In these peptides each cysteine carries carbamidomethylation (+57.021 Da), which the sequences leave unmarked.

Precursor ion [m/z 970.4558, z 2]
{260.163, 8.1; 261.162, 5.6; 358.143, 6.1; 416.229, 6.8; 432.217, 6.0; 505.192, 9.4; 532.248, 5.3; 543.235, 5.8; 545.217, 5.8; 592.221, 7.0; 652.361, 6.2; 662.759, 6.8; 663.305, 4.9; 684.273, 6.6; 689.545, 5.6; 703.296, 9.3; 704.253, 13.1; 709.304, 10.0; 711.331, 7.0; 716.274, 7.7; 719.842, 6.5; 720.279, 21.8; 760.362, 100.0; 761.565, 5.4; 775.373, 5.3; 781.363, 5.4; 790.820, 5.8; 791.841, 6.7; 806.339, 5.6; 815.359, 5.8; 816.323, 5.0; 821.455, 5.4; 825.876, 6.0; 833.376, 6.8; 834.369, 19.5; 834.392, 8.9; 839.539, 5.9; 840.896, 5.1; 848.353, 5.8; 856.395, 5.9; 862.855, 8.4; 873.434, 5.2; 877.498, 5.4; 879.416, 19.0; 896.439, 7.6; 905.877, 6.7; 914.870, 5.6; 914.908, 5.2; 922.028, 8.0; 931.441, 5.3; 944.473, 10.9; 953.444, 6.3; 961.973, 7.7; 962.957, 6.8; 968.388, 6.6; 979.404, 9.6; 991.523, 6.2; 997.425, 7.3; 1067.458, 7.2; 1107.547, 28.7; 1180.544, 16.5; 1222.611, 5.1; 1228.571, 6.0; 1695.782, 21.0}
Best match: VEM(ox)ESQIYAIPEDIMR
Confidence in the match: firm, 99%
Modifications: oxidation on M3; Molecular formula: C83H134N20O29S2; Bond coverage: 9 of 15; Source protein: Hexokinase-2 (HK2, A0A3Q1LZ02); Position in protein: 105-120; Protein's organism: Bos taurus; Order taken from the database: V1-E2, M3-E4, E12-R16
Peak assignments:
{260.163, 8.1 <?>; 261.162, 5.6 <?>; 358.143, 6.1 <b3-H2O+>; 416.229, 6.8 <?>; 432.217, 6.0 <?>; 505.192, 9.4 <b4+>; 532.248, 5.3 <?>; 543.235, 5.8 <?>; 545.217, 5.8 <?>; 592.221, 7.0 <b5+>; 652.361, 6.2 <?>; 662.759, 6.8 <?>; 663.305, 4.9 <y5+>; 684.273, 6.6 <?>; 689.545, 5.6 <?>; 703.296, 9.3 <?>; 704.253, 13.1 <?>; 709.304, 10.0 <?>; 711.331, 7.0 <?>; 716.274, 7.7 <?>; 719.842, 6.5 <?>; 720.279, 21.8 <b6+>; 760.362, 100.0 <y6+>; 761.565, 5.4 <?>; 775.373, 5.3 <?>; 781.363, 5.4 <?>; 790.820, 5.8 <?>; 791.841, 6.7 <?>; 806.339, 5.6 <?>; 815.359, 5.8 <b7-H2O+>; 816.323, 5.0 <b7-NH3+>; 821.455, 5.4 <?>; 825.876, 6.0 <?>; 833.376, 6.8 <?>; 834.369, 19.5 <?>; 834.392, 8.9 <?>; 839.539, 5.9 <?>; 840.896, 5.1 <?>; 848.353, 5.8 <?>; 856.395, 5.9 <y14++>; 862.855, 8.4 <?>; 873.434, 5.2 <y7+>; 877.498, 5.4 <?>; 879.416, 19.0 <?>; 896.439, 7.6 <?>; 905.877, 6.7 <?>; 914.870, 5.6 <?>; 914.908, 5.2 <?>; 922.028, 8.0 <?>; 931.441, 5.3 <?>; 944.473, 10.9 <y8+>; 953.444, 6.3 <?>; 961.973, 7.7 <?>; 962.957, 6.8 <?>; 968.388, 6.6 <?>; 979.404, 9.6 <b8-NH3+>; 991.523, 6.2 <?>; 997.425, 7.3 <?>; 1067.458, 7.2 <b9+>; 1107.547, 28.7 <y9+>; 1180.544, 16.5 <b10+>; 1222.611, 5.1 <?>; 1228.571, 6.0 <?>; 1695.782, 21.0 <?>}

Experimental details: In terms of species, the sample is from Bos taurus. Embryo pools lysed, reduced, alkylated and Trypsin/LysC digested with PreOmics iST kit; one embryo-equivalent (~300 ng) on Aurora C18 nanoLC column, 120 min gradient, timsTOF Pro DDA-PASEF; spectral counting quantification. Conditions of this sample: strain: Holstein (donor dams); material: pooled embryos; setting: developed in vivo; time: blastocyst. Enzymatic digestion was performed using trypsin. Note that the instrument was timsTOF Pro.